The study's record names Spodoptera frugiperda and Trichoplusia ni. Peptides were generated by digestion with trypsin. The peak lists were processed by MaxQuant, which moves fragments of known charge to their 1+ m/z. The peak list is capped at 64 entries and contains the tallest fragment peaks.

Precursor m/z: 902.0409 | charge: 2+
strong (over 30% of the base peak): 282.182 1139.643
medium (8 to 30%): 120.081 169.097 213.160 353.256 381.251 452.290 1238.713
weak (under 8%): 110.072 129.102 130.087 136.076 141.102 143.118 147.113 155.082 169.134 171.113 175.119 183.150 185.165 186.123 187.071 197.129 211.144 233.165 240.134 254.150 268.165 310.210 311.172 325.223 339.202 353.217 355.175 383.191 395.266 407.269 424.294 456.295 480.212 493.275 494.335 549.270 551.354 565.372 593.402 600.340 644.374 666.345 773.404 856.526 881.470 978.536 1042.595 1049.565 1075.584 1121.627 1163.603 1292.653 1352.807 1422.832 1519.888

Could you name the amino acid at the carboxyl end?
Arginine (R).

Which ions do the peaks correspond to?
141.102 int. AP-28
143.118 int. VA-28
155.082 int. PG
169.097 int. AP
169.134 int. VP-28
171.113 int. VA
175.119 y1
185.165 a2
187.071 int. GE
197.129 int. VP
213.160 b2
240.134 int. APA
254.150 int. VPG
268.165 int. VAP
282.182 int. PAL
310.210 int. LVP
339.202 int. VAPA
353.217 int. APAL
353.256 a4
381.251 b4
383.191 int. VPGE
424.294 a5
452.290 b5
456.295 y4
565.372 b6
856.526 y8
1042.595 y10
1121.627 y11-18
1139.643 y11
1238.713 y12
1422.832 y14
1519.888 y15

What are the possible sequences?
1. IVAPALVPGETVTVPALR (99%)

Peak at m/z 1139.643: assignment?
m/z: 1139.643 | Ion: y11 | Description: the last 11 residues (PGETVTVPALR), charge 1+

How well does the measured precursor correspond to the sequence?
The calculated value is m/z 902.0406, and the resulting error is +0.4 ppm.

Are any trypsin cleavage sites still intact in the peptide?
It has none.

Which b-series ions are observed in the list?
b2, b4, b5 and b6.